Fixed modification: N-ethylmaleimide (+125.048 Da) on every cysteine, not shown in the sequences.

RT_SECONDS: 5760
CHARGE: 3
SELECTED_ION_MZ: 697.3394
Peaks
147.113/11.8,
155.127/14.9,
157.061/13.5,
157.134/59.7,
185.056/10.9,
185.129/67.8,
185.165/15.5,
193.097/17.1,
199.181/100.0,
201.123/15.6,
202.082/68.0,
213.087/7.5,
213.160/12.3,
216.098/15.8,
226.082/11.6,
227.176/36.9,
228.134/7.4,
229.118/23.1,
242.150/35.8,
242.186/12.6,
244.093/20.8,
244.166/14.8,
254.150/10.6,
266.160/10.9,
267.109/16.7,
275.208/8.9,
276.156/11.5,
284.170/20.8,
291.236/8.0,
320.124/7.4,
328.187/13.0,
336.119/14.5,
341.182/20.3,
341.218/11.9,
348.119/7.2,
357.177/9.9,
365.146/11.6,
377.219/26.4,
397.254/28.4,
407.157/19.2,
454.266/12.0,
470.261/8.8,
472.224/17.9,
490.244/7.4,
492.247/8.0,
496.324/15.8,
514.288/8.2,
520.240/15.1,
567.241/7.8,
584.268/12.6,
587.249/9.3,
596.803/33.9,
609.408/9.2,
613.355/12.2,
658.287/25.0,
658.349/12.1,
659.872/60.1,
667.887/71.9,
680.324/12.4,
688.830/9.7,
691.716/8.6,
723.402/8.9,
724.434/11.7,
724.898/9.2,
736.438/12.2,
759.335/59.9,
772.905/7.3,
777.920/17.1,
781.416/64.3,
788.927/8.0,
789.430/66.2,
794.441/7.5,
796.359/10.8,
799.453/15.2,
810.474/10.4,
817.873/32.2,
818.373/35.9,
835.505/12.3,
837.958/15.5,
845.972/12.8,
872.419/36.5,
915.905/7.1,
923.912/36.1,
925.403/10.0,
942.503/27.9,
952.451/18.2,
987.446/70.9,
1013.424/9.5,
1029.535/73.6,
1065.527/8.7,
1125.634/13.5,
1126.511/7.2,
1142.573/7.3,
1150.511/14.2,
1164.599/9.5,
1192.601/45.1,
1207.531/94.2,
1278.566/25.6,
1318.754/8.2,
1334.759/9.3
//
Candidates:
- CQTLKLAGYDLTADCPK (secure)
Modifications: only the fixed ones; Formula: C91H144N22O30S2; Monoisotopic mass: 2088.9860 Da; Error: +5.0 ppm; Share of listed intensity explained: 18%; Bonds covered: 11 of 16; From protein: SD01637p (Paip1, Q7K581); Taxon: Drosophila melanogaster; Stretches of unproven order: C1-L6
Annotated peaks: y1 +K at 147.113 | y2 +P at 244.166 | y3 +C at 472.224 | y4 +D at 587.249 | y5 +A at 658.287 | y6 +T at 759.335 | y7 +L at 872.419 | y8 +D at 987.446 | y9 +Y at 1150.511 | y10 +G at 1207.531 | y11 +A at 1278.566 | y9-NH3²⁺ at 567.241

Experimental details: Organism of origin: Drosophila melanogaster. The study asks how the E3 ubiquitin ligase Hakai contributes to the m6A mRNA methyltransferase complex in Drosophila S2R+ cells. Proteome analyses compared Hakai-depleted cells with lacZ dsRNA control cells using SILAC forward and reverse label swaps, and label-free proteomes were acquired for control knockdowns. Recorded for this sample: strain: S2R+; material: cells; silac mix: Hakai knockdown (heavy) vs lacZ control knockdown (light), forward. Proteolysis was carried out with trypsin. Note that the data were acquired on Q Exactive Plus with HCD fragmentation.